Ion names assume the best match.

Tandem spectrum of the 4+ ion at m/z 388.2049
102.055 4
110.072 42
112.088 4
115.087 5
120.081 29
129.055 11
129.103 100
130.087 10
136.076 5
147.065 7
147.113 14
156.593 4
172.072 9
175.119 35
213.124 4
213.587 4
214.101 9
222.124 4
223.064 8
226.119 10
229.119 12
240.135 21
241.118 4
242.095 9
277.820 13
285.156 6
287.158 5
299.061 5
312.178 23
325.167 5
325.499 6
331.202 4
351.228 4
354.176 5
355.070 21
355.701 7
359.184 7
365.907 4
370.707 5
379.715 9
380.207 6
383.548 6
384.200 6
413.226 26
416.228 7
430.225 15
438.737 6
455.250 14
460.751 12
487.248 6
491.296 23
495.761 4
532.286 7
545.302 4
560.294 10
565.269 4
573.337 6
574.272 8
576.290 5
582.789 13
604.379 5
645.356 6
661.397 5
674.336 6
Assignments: 175.119 (y1) | 312.178 (y2) | 156.593 (y2²⁺) | 413.226 (y3) | 560.294 (y4) | 674.336 (y5) | 582.789 (y9²⁺) | 438.737 (b7²⁺) | 495.761 (b8²⁺) | 574.272 (y9-NH3²⁺) | 240.135 (b2-H2O) | 241.118 (b2-NH3) | 430.225 (b7-NH3²⁺) | 487.248 (b8-NH3²⁺) | 354.176 (int(PQQ)) | 102.055 (imm. E) | 110.072 (imm. H) | 112.088 (imm. R-NH3) | 120.081 (imm. F)
Top hit: KEKPQQHNFTHR, 0.99
Calculated mass: 1548.7910 Da
Mass error: -0.3 ppm
Cleavages seen: 6 of 11
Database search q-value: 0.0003

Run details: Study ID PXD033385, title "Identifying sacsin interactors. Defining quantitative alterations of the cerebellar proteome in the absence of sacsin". The study's record names Homo sapiens and Mus musculus. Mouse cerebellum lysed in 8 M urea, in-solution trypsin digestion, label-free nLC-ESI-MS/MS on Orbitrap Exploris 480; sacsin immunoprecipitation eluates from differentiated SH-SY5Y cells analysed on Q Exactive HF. Conditions of this sample: strain: SH-SY5Y; material: SH-SY5Y cells differentiated into neurons; genotype: SACS knockout; treatment: anti-sacsin immunoprecipitation; extract: sacsin immunoprecipitation eluate; method: Q Exactive HF. Proteolysis was carried out with trypsin. Peptides were fragmented with HCD.